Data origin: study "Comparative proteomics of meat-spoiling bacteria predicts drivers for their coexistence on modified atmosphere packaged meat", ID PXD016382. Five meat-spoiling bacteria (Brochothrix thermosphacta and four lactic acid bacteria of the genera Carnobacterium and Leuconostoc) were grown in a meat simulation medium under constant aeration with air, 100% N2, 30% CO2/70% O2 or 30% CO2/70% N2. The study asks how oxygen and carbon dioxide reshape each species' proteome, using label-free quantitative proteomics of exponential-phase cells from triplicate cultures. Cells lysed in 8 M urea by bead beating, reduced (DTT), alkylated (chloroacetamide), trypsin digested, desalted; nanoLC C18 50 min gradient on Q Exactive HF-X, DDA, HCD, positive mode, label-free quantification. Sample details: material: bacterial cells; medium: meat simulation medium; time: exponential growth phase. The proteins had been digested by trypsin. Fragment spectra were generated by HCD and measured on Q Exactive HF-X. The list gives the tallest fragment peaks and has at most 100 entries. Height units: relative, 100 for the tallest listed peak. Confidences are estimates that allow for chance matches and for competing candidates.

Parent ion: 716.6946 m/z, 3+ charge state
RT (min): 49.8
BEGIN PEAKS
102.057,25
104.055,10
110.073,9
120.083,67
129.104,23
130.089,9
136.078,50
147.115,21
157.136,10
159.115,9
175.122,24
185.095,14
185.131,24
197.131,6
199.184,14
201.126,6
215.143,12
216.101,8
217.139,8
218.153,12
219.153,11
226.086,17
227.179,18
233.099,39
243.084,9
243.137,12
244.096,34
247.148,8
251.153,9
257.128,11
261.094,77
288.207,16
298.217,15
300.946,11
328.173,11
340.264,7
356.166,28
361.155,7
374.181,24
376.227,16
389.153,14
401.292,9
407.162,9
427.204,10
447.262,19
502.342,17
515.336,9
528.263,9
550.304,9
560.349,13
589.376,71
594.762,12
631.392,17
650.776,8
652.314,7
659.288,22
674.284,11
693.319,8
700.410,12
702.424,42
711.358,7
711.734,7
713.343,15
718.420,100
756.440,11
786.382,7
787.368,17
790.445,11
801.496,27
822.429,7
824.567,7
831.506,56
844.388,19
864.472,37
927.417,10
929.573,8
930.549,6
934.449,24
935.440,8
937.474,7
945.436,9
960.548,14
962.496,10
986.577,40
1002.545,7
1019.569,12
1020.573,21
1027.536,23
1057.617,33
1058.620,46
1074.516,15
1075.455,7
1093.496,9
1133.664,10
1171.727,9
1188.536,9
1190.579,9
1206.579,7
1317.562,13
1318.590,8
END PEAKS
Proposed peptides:
* VGYAHGQMTENELESTILR: 0.99
Elemental formula: C91H146N26O32S | Theoretical neutral mass: 2147.0317 Da | Precursor error: +14.1 ppm | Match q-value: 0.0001 | From protein: Transcription-repair-coupling factor (mfd, A0A2X0SDE7) | Protein positions: 862-880 | Precursor neutral mass: 2147.062 Da
Peak annotations:
102.057 → immonium E
104.055 → immonium M
110.073 → immonium H
129.104 → a2
136.078 → immonium Y
175.122 → y1
288.207 → y2
401.292 → y3
502.342 → y4
528.263 → b5
589.376 → y5
594.762 → b11^2+
650.776 → b12-NH3^2+
659.288 → b12^2+
700.410 → y6-H2O
713.343 → b7
718.420 → y6
831.506 → y7
844.388 → b8
927.417 → b9-H2O
945.436 → b9
960.548 → y8
1188.536 → b11
1317.562 → b12
Likely co-fragmented peptide: EMIAGQVAALATQK, 2+, precursor 715.90. Ions: y1 147.115, b2 261.094, b3 374.181, y3 376.227, y4 447.262, y5 560.349, y7 702.424, y8 801.496, y10 986.577, y11 1057.617